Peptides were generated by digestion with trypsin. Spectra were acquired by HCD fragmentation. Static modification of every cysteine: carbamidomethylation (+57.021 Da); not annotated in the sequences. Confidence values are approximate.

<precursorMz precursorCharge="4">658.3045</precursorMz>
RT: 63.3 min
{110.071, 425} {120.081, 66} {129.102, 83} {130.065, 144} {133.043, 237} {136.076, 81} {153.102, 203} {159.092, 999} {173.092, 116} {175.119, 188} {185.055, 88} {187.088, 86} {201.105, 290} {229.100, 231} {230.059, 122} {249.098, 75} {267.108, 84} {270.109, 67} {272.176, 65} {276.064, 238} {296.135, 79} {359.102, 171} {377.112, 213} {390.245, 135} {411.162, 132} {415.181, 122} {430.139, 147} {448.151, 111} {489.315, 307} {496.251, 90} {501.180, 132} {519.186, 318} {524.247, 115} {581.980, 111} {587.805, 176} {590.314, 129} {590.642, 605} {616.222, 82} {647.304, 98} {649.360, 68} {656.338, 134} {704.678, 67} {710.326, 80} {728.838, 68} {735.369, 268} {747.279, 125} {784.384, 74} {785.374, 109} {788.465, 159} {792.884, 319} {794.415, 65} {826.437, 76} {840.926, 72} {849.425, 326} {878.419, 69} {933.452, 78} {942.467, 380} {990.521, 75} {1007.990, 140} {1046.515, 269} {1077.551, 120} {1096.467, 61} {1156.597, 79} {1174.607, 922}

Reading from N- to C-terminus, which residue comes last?
K = lysine.

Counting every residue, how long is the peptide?
24 residues.

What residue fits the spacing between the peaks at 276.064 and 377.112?
Peak-to-peak difference 101.048; matches threonine (T), residue mass 101.048.

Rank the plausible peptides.
#1 CN[Deamidated]TAAPMWLN[Deamidated]GTHPSSDEGIVSRK, very high

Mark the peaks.
H immonium	110.071
y1-H2O	129.102
a1	133.043
W immonium	159.092
internal TA	173.092
internal PM-CO	201.105
internal PM	229.100
b2	276.064
internal GTH	296.135
b3-H2O	359.102
b3	377.112
y3	390.245
internal N[Deamidated]GTH	411.162
internal PMW	415.181
b4-H2O	430.139
b4	448.151
y4	489.315
b5-H2O	501.180
b5	519.186
y11 2+	587.805
y12 2+	656.338
y19 3+	704.678
y14 2+	735.369
b7	747.279
y7	788.465
y15 2+	792.884
y16 2+	849.425
y17-H2O 2+	933.452
y17 2+	942.467
y9	990.521
y18 2+	1007.990
y10	1077.551
y11-H2O	1156.597
y11	1174.607

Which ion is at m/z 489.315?
m/z 489.315 = y4; the last 4 residues (VSRK), charge 1+.